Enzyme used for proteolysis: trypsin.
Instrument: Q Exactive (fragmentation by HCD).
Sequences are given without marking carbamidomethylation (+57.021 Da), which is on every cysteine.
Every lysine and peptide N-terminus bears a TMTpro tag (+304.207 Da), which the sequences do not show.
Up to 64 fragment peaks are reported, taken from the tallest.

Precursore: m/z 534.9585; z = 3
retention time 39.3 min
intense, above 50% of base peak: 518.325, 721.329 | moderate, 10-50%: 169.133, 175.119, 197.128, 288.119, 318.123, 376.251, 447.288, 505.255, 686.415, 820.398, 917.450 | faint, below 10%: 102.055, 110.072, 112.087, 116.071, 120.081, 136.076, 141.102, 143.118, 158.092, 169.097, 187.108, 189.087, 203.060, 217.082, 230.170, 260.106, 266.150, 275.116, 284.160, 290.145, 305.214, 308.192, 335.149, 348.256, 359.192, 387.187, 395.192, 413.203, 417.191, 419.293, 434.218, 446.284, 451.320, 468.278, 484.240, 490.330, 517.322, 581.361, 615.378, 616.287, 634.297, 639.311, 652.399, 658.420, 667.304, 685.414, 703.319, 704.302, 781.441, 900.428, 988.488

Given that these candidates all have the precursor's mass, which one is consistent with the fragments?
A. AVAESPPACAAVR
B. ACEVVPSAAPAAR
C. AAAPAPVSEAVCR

The peptide is AAAPAPVSEAVCR (C). The b and y ion matches total 2 for A, 2 for B and 14 for C.

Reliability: very high, 99%
Annotation:
ion	m/z
b3	518.325
y6	721.329
b2	447.288
int(PV-CO)	169.133
b5	686.415
y8	917.450
b1	376.251
y7	820.398
y4	505.255
y1	175.119
y2-NH3	318.123
int(SEA)	288.119
int(PV)	197.128
y5	634.297
a3	490.330
a5	658.420
int(SE)	217.082
a1	348.256
y3	434.218
int(AP-CO)	141.102
b4	615.378
intact tag	305.214
int(AP)	169.097
int(PVS)	284.160
a2	419.293
y2	335.149
int(PVSEA)	484.240
int(VSEA)	387.187
int(PAP)	266.150
y3-NH3	417.191
y1-NH3	158.092
y9	988.488
imm(R-NH3)	112.087
int(PVSE)	413.203
int(SE-CO)	189.087
int(VS)	187.108
y8-NH3	900.428
imm(E)	102.055
y6-H2O	703.319
y6-NH3	704.302
int(VC)	260.106
y5-H2O	616.287